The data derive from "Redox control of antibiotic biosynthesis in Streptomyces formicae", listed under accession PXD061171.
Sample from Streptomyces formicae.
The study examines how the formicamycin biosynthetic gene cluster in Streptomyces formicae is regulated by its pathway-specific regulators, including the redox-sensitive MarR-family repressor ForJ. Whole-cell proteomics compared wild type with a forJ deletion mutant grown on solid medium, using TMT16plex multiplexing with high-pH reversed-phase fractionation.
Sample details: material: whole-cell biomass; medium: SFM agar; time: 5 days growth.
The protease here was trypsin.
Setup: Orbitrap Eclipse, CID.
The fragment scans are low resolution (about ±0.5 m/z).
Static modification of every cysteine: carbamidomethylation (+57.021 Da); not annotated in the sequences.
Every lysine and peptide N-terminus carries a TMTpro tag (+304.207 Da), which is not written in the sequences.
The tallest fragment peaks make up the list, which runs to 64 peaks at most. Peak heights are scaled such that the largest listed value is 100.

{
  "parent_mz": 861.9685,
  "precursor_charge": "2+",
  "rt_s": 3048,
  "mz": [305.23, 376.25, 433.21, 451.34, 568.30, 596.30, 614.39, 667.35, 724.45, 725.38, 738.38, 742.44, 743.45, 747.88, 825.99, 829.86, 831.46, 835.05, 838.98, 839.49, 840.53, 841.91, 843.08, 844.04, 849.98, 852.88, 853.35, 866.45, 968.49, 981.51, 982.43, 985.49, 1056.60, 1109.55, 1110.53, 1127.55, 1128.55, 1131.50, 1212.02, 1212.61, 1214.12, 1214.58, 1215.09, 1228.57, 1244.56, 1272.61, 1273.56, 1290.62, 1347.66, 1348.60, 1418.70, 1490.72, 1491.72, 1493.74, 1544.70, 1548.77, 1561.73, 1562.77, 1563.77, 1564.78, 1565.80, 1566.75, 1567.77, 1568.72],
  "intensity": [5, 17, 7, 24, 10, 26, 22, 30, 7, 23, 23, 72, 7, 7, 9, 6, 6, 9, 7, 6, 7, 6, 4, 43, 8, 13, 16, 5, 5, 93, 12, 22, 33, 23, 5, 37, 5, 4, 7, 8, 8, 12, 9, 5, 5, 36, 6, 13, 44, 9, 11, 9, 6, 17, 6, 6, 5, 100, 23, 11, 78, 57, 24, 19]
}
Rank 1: AGYAAQDQYK, secure, 99%
Mods: only the fixed ones
Elemental formula: C65[13C]14H121N15[15N]4O23
Calculated mass: 1721.9234 Da
Precursor mass error: -0.5 ppm
Intensity explained: 53%
Bonds covered: 9 of 9
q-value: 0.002
Protein: Glutamate-binding protein of ABC transporter system (KY5_5909c, A0A291QHD0)
Species: Streptomyces formicae
Termini: one end was not made by the enzyme
Residues the ladder does not order: none
Peak assignments: b1 (376.25); y1 (451.34); a3 (568.30); b3 (596.30); y2 (614.39); b4 (667.35); y3-18 (724.45); y3-17 (725.38); b5 (738.38); y3 (742.44); y3 13C (743.45); y4-18 (839.49); y4-17 (840.53); precursor-18^2 (852.88); b6 (866.45); y5-17 (968.49); b7 (981.51); b7 13C (982.43); y5 (985.49); y6 (1056.60); b8 (1109.55); y7 (1127.55); y7 13C (1128.55); a9 (1244.56); b9 (1272.61); y8 (1290.62); y9 (1347.66); y9 13C (1348.60)